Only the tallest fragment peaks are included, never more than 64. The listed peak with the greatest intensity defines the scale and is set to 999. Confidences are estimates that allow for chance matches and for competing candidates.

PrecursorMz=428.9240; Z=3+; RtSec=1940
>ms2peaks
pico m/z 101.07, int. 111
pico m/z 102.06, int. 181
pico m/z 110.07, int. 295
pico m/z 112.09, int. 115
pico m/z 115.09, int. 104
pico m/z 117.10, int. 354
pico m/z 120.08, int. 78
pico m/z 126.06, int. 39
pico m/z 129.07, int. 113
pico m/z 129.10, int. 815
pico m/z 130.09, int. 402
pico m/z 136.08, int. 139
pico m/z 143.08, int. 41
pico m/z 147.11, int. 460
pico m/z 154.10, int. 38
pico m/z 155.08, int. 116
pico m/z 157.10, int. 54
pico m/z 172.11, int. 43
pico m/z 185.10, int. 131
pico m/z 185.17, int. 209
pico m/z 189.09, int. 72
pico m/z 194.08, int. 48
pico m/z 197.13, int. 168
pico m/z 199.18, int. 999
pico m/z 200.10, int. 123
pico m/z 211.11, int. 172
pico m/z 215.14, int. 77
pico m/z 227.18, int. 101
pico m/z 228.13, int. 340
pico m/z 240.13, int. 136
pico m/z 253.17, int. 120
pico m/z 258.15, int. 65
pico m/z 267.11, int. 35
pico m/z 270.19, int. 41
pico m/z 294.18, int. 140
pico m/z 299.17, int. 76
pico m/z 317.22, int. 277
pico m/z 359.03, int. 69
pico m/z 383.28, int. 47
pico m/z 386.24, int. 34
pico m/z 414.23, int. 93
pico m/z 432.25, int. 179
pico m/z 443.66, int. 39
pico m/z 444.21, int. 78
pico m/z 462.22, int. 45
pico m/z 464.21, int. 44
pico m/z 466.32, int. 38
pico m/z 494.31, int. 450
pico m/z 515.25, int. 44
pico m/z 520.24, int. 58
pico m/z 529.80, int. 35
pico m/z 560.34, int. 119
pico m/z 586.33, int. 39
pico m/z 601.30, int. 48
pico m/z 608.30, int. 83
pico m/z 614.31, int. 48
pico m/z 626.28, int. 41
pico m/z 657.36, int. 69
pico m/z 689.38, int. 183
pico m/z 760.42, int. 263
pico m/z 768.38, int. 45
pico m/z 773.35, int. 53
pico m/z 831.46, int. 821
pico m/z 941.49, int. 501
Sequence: LIVQAAEKDGIK - near certain, 99%
Formula: C57H101N15O18; Theoretical neutral mass: 1283.7449 Da; Intensity explained: 63%; Cleavages seen: 8 of 11; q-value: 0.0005; Neutral mass: 1283.750 Da
What each peak is:
  101.07 Imm-Q
  102.06 Imm-E
  115.09 internal-AA-CO
  129.10 y1-H2O
  130.09 y1-NH3
  143.08 internal-AA
  147.11 y1
  172.11 internal-QA-CO
  199.18 a2
  200.10 internal-QA
  227.18 b2
  228.13 internal-VQ
  240.13 internal-EK-H2O
  258.15 internal-EK
  299.17 internal-VQA
  317.22 y3
  414.23 y4-H2O
  432.25 y4
  444.21 internal-AEKD
  529.80 y10 2+
  560.34 y5
  689.38 y6
  760.42 y7
  831.46 y8
  941.49 y9-H2O

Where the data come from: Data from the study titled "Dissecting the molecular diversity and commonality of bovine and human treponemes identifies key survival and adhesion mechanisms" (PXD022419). Conditions of this sample: material: cell pellet. The digest was prepared with trypsin. Data were collected on Q Exactive.